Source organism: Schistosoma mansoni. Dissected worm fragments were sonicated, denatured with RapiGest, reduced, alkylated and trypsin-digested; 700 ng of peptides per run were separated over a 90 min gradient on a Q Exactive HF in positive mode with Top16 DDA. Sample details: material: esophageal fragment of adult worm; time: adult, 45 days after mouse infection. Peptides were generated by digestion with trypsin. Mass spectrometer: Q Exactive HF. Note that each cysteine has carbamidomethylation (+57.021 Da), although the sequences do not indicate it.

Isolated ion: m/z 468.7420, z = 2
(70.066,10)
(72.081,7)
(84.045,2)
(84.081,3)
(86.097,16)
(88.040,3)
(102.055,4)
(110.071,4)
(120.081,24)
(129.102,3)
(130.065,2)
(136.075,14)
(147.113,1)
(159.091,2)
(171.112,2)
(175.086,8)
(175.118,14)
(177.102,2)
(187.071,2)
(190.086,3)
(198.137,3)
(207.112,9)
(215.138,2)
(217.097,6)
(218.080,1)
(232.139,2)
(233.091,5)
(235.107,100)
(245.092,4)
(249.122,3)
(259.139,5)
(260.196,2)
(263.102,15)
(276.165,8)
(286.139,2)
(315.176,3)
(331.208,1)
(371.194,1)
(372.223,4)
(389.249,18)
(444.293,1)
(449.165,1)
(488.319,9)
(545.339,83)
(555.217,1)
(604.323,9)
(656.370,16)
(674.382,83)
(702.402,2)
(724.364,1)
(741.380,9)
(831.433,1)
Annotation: 175.118: y1, 276.165: y2, 389.249: y3, 488.319: y4, 545.339: y5, 674.382: y6, 263.102: b2, 449.165: b4, 259.139: y2-17, 372.223: y3-17, 656.370: y6-18, 245.092: b2-18, 88.040: a1, 235.107: a2, 187.071: internal EG, 215.138: internal LT, 286.139: internal EGV, 72.081: V immonium, 84.045: E-18 immonium, 86.097: L/I immonium, 102.055: E immonium, 120.081: F immonium
Best hit: DFEGVLTR
Confidence: very high
Error: -1.9 ppm | Matched intensity: 79% | Measured neutral mass: 935.469 Da | Order not shown by the fragments: D1-F2
Another precursor seems to contribute: YNPTWHCIVGR [z=3] - 232.139: y2, 331.208: y3, 444.293: y4, 604.323: y5, 741.380: y6